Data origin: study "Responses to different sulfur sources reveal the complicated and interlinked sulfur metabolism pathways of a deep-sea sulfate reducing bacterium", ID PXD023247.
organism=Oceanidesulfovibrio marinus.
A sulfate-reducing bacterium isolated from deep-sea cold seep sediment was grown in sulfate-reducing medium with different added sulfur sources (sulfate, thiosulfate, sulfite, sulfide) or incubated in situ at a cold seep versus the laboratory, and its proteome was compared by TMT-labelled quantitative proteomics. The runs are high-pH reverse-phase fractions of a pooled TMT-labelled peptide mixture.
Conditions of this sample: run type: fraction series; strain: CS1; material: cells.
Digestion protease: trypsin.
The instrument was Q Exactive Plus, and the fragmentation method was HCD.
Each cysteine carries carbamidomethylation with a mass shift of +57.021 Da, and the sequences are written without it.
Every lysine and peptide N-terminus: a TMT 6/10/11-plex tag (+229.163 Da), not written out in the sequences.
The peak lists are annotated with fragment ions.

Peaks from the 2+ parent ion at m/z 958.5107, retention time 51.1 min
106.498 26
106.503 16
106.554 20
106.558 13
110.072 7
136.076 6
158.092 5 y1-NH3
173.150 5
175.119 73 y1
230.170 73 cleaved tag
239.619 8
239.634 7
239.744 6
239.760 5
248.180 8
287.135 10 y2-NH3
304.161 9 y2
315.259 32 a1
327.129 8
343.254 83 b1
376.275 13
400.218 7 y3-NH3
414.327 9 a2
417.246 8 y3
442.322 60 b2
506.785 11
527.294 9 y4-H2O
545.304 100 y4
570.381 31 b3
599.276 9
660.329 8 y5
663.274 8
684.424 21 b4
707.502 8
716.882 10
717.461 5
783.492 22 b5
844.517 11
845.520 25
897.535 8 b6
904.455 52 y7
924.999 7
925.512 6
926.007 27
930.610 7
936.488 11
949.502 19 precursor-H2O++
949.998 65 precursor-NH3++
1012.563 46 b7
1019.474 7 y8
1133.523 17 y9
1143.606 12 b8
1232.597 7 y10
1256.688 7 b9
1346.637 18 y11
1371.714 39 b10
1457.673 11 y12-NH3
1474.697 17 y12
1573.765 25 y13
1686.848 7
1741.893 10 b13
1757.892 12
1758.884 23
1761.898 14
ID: LVQNVNDMLDQIER
Conf.: confident
Formula: C78[13C]4H139N22[15N]O27S
Monoisotopic mass: 1915.0036 Da
Error: +1.7 ppm
Intensity explained: 73%
Precursor neutral mass: 1915.007 Da
Residues whose order the peaks leave open: none